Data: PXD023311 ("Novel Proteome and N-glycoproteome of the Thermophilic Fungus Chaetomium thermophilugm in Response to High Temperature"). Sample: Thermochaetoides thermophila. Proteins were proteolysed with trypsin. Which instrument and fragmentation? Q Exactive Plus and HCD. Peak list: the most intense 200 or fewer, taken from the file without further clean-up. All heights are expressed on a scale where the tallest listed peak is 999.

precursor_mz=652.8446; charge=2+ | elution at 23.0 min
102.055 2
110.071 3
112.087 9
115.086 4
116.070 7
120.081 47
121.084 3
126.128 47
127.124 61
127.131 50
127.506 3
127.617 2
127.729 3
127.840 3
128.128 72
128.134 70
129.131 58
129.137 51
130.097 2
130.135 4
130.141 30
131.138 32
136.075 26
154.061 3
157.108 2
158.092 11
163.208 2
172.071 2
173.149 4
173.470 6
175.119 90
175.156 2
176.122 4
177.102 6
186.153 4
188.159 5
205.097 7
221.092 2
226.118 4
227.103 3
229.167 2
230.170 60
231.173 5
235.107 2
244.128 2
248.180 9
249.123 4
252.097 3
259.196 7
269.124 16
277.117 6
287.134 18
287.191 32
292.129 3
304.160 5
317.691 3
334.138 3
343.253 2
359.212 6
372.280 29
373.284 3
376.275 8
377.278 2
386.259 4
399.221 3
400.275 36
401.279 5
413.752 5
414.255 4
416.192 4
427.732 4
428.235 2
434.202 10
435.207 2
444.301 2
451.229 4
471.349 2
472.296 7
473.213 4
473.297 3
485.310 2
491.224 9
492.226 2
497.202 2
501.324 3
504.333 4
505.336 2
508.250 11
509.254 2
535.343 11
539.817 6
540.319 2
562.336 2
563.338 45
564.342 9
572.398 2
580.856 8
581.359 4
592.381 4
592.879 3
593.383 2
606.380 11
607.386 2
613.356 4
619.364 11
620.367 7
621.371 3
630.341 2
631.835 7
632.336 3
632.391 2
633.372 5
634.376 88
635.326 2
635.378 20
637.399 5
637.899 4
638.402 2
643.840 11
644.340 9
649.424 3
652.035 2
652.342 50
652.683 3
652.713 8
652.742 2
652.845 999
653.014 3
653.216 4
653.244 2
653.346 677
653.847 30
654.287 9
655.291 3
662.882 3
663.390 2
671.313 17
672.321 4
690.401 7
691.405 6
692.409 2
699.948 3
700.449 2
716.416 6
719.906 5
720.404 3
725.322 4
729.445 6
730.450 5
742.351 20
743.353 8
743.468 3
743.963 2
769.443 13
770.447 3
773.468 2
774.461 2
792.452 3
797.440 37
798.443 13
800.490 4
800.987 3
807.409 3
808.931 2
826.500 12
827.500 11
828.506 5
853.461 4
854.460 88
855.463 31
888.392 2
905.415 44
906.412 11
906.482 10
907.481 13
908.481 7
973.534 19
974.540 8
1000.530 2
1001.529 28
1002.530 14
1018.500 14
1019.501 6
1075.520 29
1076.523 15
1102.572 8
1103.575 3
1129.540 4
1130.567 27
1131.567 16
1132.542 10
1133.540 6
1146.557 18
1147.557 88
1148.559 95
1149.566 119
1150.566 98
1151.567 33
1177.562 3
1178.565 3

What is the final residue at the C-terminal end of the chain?
R, arginine.

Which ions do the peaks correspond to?
175.12 is y1+ +R; 304.16 is y2+ +E; 451.23 is y3+ +F; 508.25 is y4+ +G; 671.31 is y5+ +Y; 742.35 is y6+ +A; 905.42 is y7+ +Y; 1018.50 is y8+ +I; 287.19 is b1+ +[TMT6plex]-G; 400.28 is b2+ +I; 563.34 is b3+ +Y; 634.38 is b4+ +A; 797.44 is b5+ +Y; 854.46 is b6+ +G; 1001.53 is b7+ +F; 1130.57 is b8+ +E; 157.11 is y1-H2O+; 158.09 is y1-NH3+; 287.13 is y2-NH3+; 434.20 is y3-NH3+; 491.22 is y4-NH3+; 725.32 is y6-NH3+; 888.39 is y7-NH3+; 259.20 is a1+; 372.28 is a2+; 535.34 is a3+; 606.38 is a4+; 769.44 is a5+; 973.53 is a7+; 1102.57 is a8+; 643.84 is prec-H2O++; 652.85 is prec++; 177.10 is GF-CO internal; 205.10 is GF internal; 221.09 is YG internal; 235.11 is YA internal; 249.12 is FE-CO internal; 277.12 is FE internal; 292.13 is AYG internal; 334.14 is GFE internal; 497.20 is YGFE internal; 102.06 is imm(E); 112.09 is imm(R-NH3); 120.08 is imm(F); 136.08 is imm(Y); 230.17 is intact tag; 126.13 is reporter ion; 127.12 is reporter ion; 127.13 is reporter ion; 128.13 is reporter ion; 128.13 is reporter ion; 129.13 is reporter ion; 129.14 is reporter ion; 130.14 is reporter ion; 130.14 is reporter ion; 131.14 is reporter ion; 121.08 is imm(F) isotope; 176.12 is y1+ isotope; 231.17 is intact tag isotope; 373.28 is a2+ isotope; 401.28 is b2+ isotope; 435.21 is y3-NH3+ isotope; 492.23 is y4-NH3+ isotope; 509.25 is y4+ isotope; 564.34 is b3+ isotope; 607.39 is a4+ isotope; 635.38 is b4+ isotope; 644.34 is prec-H2O++ isotope; 672.32 is y5+ isotope; 743.35 is y6+ isotope; 770.45 is a5+ isotope; 798.44 is b5+ isotope; 855.46 is b6+ isotope; 906.41 is y7+ isotope; 974.54 is a7+ isotope; 1002.53 is b7+ isotope; 1019.50 is y8+ isotope; 1103.58 is a8+ isotope; 1131.57 is b8+ isotope

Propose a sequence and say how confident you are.
[TMT6plex]-GIYAYGFER [firm, 99%]

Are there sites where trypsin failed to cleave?
Missed sites: 0.